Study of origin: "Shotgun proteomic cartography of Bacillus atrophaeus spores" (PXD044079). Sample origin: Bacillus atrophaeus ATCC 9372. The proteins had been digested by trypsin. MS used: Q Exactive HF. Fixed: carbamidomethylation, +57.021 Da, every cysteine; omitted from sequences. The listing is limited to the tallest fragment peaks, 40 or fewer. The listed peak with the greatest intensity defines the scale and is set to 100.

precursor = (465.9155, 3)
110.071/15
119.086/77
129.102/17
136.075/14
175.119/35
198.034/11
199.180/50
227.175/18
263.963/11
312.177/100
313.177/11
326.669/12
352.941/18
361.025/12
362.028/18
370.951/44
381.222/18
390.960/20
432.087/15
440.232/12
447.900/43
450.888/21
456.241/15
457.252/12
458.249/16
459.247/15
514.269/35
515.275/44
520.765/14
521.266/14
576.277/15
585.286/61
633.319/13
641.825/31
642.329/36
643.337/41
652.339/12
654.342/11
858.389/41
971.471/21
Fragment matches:
Imm-H 110.071
y1 175.119
a2 199.180
b2 227.175
y2 312.177
y7^2+ 456.241
y8^2+ 520.765
y8^2+ 13C 521.266
y9-H2O^2+ 576.277
y9^2+ 585.286
y10-NH3^2+ 633.319
y10^2+ 641.825
y10^2+ 13C 642.329
Proposed sequence: LLEEAKERDHR (0.99)
Modified residues: none
Elemental formula: C58H98N20O20
Precursor mass error: -1.4 ppm
Intensity explained: 40%
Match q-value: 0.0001
Neutral mass: 1394.725 Da
Residues whose order the peaks leave open: A5-D9